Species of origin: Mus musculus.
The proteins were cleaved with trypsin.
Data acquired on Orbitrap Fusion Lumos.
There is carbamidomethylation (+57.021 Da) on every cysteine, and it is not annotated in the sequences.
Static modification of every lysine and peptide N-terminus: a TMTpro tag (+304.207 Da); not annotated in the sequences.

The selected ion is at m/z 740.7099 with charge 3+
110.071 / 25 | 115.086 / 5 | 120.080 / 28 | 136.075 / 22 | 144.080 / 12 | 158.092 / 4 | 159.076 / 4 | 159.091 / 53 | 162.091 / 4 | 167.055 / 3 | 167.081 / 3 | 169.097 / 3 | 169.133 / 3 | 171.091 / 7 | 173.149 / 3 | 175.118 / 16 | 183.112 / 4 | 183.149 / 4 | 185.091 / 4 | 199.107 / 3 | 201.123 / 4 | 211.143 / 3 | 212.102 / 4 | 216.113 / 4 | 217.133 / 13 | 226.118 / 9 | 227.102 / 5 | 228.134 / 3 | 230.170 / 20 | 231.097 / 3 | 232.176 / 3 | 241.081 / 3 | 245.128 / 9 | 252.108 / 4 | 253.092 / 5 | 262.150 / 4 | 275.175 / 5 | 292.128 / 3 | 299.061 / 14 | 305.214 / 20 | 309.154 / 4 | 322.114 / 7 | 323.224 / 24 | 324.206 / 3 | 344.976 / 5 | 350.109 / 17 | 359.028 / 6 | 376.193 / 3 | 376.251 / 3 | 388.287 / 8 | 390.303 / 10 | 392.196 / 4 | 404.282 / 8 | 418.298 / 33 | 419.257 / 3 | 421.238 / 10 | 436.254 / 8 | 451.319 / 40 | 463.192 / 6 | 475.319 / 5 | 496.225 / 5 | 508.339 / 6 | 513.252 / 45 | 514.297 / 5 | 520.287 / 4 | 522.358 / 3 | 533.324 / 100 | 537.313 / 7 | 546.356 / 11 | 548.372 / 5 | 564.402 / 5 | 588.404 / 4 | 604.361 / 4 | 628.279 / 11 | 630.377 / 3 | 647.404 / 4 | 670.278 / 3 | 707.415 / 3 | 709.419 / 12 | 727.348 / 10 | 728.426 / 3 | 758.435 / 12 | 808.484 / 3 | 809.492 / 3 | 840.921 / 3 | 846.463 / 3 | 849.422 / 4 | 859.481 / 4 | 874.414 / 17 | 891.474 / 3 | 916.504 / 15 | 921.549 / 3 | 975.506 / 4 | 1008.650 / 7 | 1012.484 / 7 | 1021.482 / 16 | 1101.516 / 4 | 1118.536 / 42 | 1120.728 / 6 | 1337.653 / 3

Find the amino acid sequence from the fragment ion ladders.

The precursor, m/z 740.7099 with charge state 3+, has neutral mass 2219.108 Da.

The y ladder begins at 19.018 (water plus a proton) and is read from the C-terminus:
y1 175.118: +156.100 = R
y2 262.150: +87.032 = S
y3 376.193: +114.043 = N
y4 513.252: +137.059 = H
y5 628.279: +115.027 = D
y6 727.348: +99.069 = V
y7 874.414: +147.066 = F
y8 1021.482: +147.068 = F
y9 1118.536: +97.054 = P
The whole peptide (MH+) lies 1101.58 above the last y ion, matching residues left unassigned

b ladder, starting at 1.007 for a proton, read from the N-terminus:
b1 418.298: +417.291 = L/I with the terminal +304.21
b2 533.324: +115.026 = D
b3 630.377: +97.053 = P
b4 758.435: +128.058 = Q
b5 859.481: +101.046 = T
b6 916.504: +57.023 = G

Between the cleavages of b 916.504 and y 1118.536, by the precursor mass: 186.08 = W

The match is the peptide IDPQTGWPFFVDHNSR. Its calculated mass is 2219.108 Da. Note that the steps do not separate L from I.

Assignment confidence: 0.99
Ion assignments:
ion	m/z
imm. H	110.071
imm. F	120.080
y1-NH3	158.092
int. TG	159.076
imm. W	159.091
y1	175.118
int. PF-CO	217.133
int. PQ	226.118
int. PF	245.128
int. HN	252.108
int. DH	253.092
y2	262.150
whole tag	305.214
y3	376.193
a1	390.303
int. PFF	392.196
b1	418.298
y4-NH3	496.225
y4	513.252
b2	533.324
y5	628.279
b3	630.377
y6	727.348
b4	758.435
b5	859.481
y7	874.414
b6	916.504
y8	1021.482
y9-NH3	1101.516
y9	1118.536